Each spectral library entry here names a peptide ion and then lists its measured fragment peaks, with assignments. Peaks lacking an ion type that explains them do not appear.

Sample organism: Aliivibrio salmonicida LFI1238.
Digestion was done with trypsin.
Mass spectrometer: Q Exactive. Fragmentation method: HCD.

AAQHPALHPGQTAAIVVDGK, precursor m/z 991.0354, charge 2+
(147.113 11) y1
(186.124 13) y2-H2O
(204.134 80) y2
(235.119 25) int(HP)
(271.139 17) b3
(283.140 23) int(PGQ)
(301.150 9) y3-H2O
(319.161 80) y3
(363.178 17) int(QHP)
(380.204 86) a4
(400.218 9) y4-H2O
(408.199 100) b4
(418.229 52) y4
(419.238 21) int(HPAL)
(517.297 54) y5
(526.262 21) int(PGQTAA)
(554.786 12) b11^2+
(576.289 24) b6
(596.303 12) b12-H2O^2+
(605.311 13) b12^2+
(630.379 17) y6
(631.823 14) b13-H2O^2+
(632.323 15) b13-H2O^2+ M+1
(640.827 27) b13^2+
(661.377 14) a7
(667.838 14) b14-NH3^2+
(676.346 100) b14^2+
(689.373 44) b7
(732.889 48) b15^2+
(733.389 53) b15^2+ M+1
(782.421 39) b16^2+
(787.441 19) y16^2+
(798.441 24) a8
(826.431 93) b8
(831.955 9) b17^2+
(855.970 9) y17^2+
(856.465 11) y17^2+ M+1
(889.472 12) b18^2+
(982.526 11) parent-NH3^2+
(1058.583 15) y11
(1155.638 68) y12
(1274.687 14) y13-H2O
(1280.653 9) b13
(1292.693 22) y13
(1351.685 21) b14
(1464.770 33) b15
(1563.841 23) b16
(1573.868 51) y16
(1662.904 10) b17
ID confidence: 0.99